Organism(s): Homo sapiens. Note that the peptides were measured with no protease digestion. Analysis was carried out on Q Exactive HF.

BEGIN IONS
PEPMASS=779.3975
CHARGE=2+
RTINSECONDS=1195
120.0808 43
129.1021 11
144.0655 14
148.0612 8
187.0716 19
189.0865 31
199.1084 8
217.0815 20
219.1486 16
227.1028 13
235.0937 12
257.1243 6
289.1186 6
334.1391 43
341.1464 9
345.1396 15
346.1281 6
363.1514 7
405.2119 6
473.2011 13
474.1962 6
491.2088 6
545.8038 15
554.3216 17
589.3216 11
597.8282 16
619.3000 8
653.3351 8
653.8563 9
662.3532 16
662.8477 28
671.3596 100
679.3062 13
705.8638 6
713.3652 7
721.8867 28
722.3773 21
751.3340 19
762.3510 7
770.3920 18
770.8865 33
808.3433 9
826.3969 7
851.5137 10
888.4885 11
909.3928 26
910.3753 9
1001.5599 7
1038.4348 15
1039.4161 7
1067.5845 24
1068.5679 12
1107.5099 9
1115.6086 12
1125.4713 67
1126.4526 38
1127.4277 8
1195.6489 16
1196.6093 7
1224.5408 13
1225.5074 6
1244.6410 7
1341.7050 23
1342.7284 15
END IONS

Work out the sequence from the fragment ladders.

Precursor m/z 779.3975, charge 2+, neutral mass 1556.780 Da.

y ladder as read from the C-terminus, with water plus a proton (19.018) as the base:
y1 148.0612: +129.0434 = E
y2 235.0937: +87.0325 = S
y3 363.1514: +128.0577 = Q
y4 491.2088: +128.0574 = Q
y5 619.3000: +128.0912 = K
y7 888.4885: +269.1885 = a gap that could be L/I + R
y8 1001.5599: +113.0714 = L/I
y9 1115.6086: +114.0487 = N
y10 1244.6410: +129.0324 = E
y11 1341.7050: +97.0640 = P
Remainder from the last y ion to MH+: 216.08 = a gap that could be C + L/I, or D + T, or E + S

b series, read from the N-terminus, beginning at a proton (1.007):
b2 217.0815: +216.0742 = a gap that could be C + L/I, or D + T, or E + S
b ion 826.3969: +609.3154 = residues left unassigned
b ion 1067.5845: +241.1876 = a gap that could be K + L/I
b ion 1195.6489: +128.0644 = Q
Subtracting water and the last b ion from MH+: 344.13 = residues left unassigned

b 826.3969 plus y 888.4885 differs from the neutral mass plus two protons by 156.09 = R
b 826.3969 plus y 619.3000 differs from the neutral mass plus two protons by 113.10 = L/I

Reading, N- to C-terminus: {216.0742}PENLRLKQQSE (unresolved stretches are given as masses). L is written for L/I.

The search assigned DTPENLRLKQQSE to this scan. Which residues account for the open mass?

The gap of 216.0742 is DT, calculated 216.075.
Its calculated mass is 1556.779 Da, and the precursor gives 1556.780.

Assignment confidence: very strong
Fragment assignments:
148.06,y1
189.09,a2
199.11,TP internal
217.08,b2
227.10,PE internal
235.09,y2
257.12,QQ internal
341.15,PEN internal
345.14,y3-H2O
346.13,y3-NH3
363.15,y3
473.20,y4-H2O
474.20,y4-NH3
491.21,y4
589.32,b10-H2O^2
619.30,y5
653.34,b11-H2O^2
653.86,b11-NH3^2
662.35,b11^2
662.85,y11-NH3^2
671.36,y11^2
705.86,b12^2
713.37,y12-NH3^2
721.89,y12^2
722.38,y12^2 isotope
770.39,parent-H2O^2
770.89,parent-NH3^2
826.40,b7
888.49,y7
1001.56,y8
1067.58,b9
1115.61,y9
1195.65,b10
1244.64,y10
1341.71,y11
1342.73,y11 isotope